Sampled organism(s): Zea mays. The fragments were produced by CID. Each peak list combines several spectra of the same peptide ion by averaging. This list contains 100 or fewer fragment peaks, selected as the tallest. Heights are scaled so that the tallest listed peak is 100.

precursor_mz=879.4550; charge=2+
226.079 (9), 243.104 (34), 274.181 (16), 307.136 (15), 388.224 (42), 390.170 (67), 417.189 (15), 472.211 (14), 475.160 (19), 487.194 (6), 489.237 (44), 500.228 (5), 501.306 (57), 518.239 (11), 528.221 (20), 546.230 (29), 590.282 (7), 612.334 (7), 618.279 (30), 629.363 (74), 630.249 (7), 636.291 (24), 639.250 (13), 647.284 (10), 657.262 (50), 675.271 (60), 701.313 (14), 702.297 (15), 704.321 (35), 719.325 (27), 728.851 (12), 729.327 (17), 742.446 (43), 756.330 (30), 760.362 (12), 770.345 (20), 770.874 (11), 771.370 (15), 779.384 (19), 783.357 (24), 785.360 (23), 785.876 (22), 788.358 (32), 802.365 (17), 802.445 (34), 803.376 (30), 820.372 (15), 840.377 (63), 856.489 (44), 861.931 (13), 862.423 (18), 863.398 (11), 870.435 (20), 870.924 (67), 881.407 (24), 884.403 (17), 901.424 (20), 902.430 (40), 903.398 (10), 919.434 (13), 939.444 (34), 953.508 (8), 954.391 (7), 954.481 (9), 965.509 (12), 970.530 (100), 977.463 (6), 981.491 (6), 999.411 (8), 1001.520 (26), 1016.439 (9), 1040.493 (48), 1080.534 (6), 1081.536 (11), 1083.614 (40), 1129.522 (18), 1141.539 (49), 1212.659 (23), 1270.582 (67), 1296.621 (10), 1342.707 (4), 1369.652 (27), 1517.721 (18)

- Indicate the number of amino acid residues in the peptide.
  Residues: 15.

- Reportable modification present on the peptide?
  Nope.

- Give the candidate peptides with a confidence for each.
  SLTDEEINNLQLNVR (confidence 0.99)

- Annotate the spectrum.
  y2 274.181 | y3 388.224 | b4 417.189 | TDEE internal 475.160 | DEEI internal 487.194 | y4 501.306 | a5 518.239 | b5-H2O 528.221 | b5 546.230 | y5-NH3 612.334 | y5 629.363 | a6 647.284 | b6-H2O 657.262 | b6 675.271 | y12 2+ 728.851 | y6 742.446 | a7 760.362 | b7-H2O 770.345 | y13-NH3 2+ 770.874 | y13-NH3 2+ 13C 771.370 | y13 2+ 779.384 | b7 788.358 | y7 856.489 | prec-H2O 2+ 870.435 | prec-NH3 2+ 870.924 | y8-NH3 953.508 | y8 970.530 | b9-NH3 999.411 | b9 1016.439 | y9 1083.614 | b10 1129.522 | y10 1212.659